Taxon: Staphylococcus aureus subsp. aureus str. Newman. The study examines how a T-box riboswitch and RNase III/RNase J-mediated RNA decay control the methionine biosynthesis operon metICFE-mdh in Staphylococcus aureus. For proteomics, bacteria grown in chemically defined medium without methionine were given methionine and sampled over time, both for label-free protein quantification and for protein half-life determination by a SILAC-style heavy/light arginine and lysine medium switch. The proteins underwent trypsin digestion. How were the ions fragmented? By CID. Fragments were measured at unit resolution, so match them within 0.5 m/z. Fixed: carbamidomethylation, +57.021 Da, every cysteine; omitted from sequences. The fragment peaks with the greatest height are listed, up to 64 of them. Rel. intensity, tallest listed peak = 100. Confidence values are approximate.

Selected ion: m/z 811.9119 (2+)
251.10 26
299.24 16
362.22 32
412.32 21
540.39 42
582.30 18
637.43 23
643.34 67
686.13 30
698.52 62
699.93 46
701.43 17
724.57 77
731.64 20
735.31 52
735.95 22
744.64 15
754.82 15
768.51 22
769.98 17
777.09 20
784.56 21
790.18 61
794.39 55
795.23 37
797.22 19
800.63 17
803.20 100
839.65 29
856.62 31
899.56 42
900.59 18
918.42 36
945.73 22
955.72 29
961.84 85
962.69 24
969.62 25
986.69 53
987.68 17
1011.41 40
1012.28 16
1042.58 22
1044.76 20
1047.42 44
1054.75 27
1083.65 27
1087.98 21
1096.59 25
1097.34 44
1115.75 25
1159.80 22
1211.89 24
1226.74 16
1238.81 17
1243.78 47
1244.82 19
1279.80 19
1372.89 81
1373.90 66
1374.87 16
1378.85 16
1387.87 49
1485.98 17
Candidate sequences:
1. HLEQEFDALQINR[Label:13C(6)15N(4)] (0.99)
Chemical formula: C64[13C]6H109N17[15N]4O23 | Calculated mass: 1621.8088 Da | Precursor error: +0.3 ppm | Explained intensity: 37% | Bond coverage: 10 of 12 | Order not shown by the fragments: A8-L9, N12-R13
Annotated peaks: y2 (299.24), y3 (412.32), y4 (540.39), b5 (637.43), y6 (724.57), b6 (784.56), prec-H2O(2+) (803.20), y7 (839.65), b7 (899.56), b7 iso1 (900.59), y8-NH3 (969.62), y8 (986.69), y8 iso1 (987.68), b9 (1083.65), y9 (1115.75), y10-NH3 (1226.74), y10 (1243.78), y10 iso1 (1244.82), y11 (1372.89), y11 iso1 (1373.90), y12 (1485.98)